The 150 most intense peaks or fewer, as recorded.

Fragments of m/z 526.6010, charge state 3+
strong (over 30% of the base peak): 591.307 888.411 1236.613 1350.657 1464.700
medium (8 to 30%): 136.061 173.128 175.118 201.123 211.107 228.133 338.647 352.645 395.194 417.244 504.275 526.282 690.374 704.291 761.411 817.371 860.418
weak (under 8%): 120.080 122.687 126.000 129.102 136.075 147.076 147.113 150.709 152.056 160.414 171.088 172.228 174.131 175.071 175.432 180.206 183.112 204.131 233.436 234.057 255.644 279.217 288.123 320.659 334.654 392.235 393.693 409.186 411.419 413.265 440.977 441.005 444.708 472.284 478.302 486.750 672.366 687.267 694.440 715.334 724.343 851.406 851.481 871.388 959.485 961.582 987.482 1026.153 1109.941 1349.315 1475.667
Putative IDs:
1. LNNPNEIAVSSIER + a sodium ion in place of a proton (+21.982 Da) (site open) (90%)
Assigned peaks: 175.118: y1, 417.244: y3, 504.275: y4, 591.307: y5, 690.374: y6, 761.411: y7, 1236.613: y11, 1350.657: y12, 1464.700: y13, 228.133: b2, 704.291: b6, 817.371: b7, 888.411: b8, 987.482: b9, 672.366: y6-H2O, 724.343: y13-NH3^2+, 211.107: b2-NH3, 687.267: b6-NH3, 871.388: b8-NH3, 860.418: a8, 959.485: a9, 147.076: internal SS-CO, 173.128: internal SI-CO, 175.071: internal SS, 183.112: internal SI-H2O, 201.123: internal SI, 174.131: internal SI-CO 13C

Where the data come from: Sample from Arabidopsis thaliana. The sample: strain: Col-0; extract: anti-YFP co-immunoprecipitate. Digestion: trypsin. These spectra were measured on Q Exactive. Fragment peaks have been charge-reduced to 1+ wherever their charge could be determined.